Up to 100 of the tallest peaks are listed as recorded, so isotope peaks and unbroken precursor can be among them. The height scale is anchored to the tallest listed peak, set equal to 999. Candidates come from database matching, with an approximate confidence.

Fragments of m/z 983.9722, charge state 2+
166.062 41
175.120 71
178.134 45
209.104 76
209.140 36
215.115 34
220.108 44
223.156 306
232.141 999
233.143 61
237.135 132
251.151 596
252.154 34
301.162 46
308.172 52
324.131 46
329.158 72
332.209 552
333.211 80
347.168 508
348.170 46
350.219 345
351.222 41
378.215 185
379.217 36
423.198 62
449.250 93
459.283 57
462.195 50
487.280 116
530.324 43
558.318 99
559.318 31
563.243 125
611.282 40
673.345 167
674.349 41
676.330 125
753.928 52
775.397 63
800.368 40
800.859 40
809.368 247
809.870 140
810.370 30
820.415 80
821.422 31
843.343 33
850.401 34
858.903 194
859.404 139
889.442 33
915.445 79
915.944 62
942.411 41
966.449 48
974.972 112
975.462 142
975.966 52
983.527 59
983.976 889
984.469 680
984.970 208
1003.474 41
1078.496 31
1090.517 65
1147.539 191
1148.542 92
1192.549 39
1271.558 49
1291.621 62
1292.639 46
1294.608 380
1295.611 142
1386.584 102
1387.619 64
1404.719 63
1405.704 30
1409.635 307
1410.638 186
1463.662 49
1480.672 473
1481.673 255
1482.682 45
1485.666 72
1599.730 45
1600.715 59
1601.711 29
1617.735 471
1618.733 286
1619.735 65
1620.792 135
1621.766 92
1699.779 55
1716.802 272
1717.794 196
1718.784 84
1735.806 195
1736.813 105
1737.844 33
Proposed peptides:
1. HLVHADFGSNNVLTDN(deam)GR - 0.99
Theoretical neutral mass: 1965.9293 Da; Matched intensity: 89%; Bonds covered: 17 of 17; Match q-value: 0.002; From protein: Hygromycin resistance protein (Q20BM3); Position in protein: 193-210
Matched peaks:
mz,ion
175.120,y1+
209.104,internal HA
209.140,internal VH-CO
215.115,y2-NH3+
223.156,a2+
232.141,y2+
233.143,y2+ iso1
237.135,internal VH
251.151,b2+
252.154,b2+ iso1
308.172,internal VHA
324.131,internal HAD
329.158,y3-H2O+
332.209,b3-H2O+
333.211,b3-H2O+ iso1
347.168,y3+
348.170,y3+ iso1
350.219,b3+
351.222,b3+ iso1
423.198,internal VHAD
459.283,a4+
462.195,y4+
487.280,b4+
530.324,a5+
558.318,b5+
559.318,b5+ iso1
563.243,y5+
673.345,b6+
674.349,b6+ iso1
676.330,y6+
775.397,y7+
800.368,y15-H2O++
800.859,y15-NH3++
809.368,y15++
809.870,y15++ iso1
810.370,y15++ iso2
820.415,b7+
821.422,b7+ iso1
858.903,y16++
859.404,y16++ iso1
889.442,y8+
915.445,y17++
915.944,y17++ iso1
974.972,precursor-H2O++
983.976,precursor++
984.469,precursor++ iso1
984.970,precursor++ iso2
1003.474,y9+
1090.517,y10+
1147.539,y11+
1148.542,y11+ iso1
1192.549,b11+
1291.621,b12+
1294.608,y12+
1295.611,y12+ iso1
1404.719,b13+
1409.635,y13+
1410.638,y13+ iso1
1480.672,y14+
1481.673,y14+ iso1
1482.682,y14+ iso2
1599.730,y15-H2O+
1600.715,y15-NH3+
1601.711,y15-NH3+ iso1
1617.735,y15+
1618.733,y15+ iso1
1619.735,y15+ iso2
1620.792,b15+
1699.779,y16-NH3+
1716.802,y16+
1717.794,y16+ iso1
1718.784,y16+ iso2
1735.806,b16+
1736.813,b16+ iso1

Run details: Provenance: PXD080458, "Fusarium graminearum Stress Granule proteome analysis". The sample was taken from Fusarium graminearum. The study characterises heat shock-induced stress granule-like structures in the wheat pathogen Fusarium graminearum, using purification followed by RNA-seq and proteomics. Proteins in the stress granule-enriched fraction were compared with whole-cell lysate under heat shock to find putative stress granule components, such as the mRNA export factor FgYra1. Experimental condition: extract: stress granule-enriched fraction. Protease: trypsin. Tandem mass spectra were obtained on Q Exactive.